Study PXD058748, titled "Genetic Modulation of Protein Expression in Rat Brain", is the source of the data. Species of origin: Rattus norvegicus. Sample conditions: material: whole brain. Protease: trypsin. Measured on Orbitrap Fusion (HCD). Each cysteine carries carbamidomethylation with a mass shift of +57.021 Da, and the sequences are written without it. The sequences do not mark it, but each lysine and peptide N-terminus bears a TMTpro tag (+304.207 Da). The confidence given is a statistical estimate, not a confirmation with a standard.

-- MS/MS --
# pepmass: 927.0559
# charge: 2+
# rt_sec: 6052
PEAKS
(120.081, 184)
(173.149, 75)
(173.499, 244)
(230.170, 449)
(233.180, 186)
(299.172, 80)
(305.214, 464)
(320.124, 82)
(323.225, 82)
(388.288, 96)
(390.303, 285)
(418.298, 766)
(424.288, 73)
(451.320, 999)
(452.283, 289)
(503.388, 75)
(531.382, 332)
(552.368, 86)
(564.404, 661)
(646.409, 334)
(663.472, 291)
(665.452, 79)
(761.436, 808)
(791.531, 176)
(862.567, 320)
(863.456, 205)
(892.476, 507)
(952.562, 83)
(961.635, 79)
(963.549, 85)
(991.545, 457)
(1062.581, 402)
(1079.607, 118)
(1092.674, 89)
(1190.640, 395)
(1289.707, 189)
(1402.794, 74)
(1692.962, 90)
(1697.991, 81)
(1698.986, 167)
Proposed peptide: LIDDMVAQVLK
Assignment confidence: confident
Other contenders: nothing close
Elemental formula: C71[13C]14H147N15[15N]4O23S; Calculated monoisotopic mass: 1852.0989 Da; Precursor mass error: -0.9 ppm; Backbone bonds with an ion: 10 of 10; Protein: Isocitrate dehydrogenase [NADP], mitochondrial (Idh2, P56574); Position in protein: 289-299; Species: Rattus norvegicus; Order taken from the database: none
Annotated peaks: y1+ at 451.320, b4+ at 761.436, b1+ at 418.298, y2+ at 564.404, b5+ at 892.476, cleaved tag at 305.214, b6+ at 991.545, b7+ at 1062.581, b8+ at 1190.640, b3+ at 646.409, b2+ at 531.382, y5+ at 862.567, y3+ at 663.472, a1+ at 390.303, b9+ at 1289.707, y4+ at 791.531, y7+ at 1092.674, a6+ at 963.549, int(VAQ) at 299.172, y6+ at 961.635, a2+ at 503.388, b10+ at 1402.794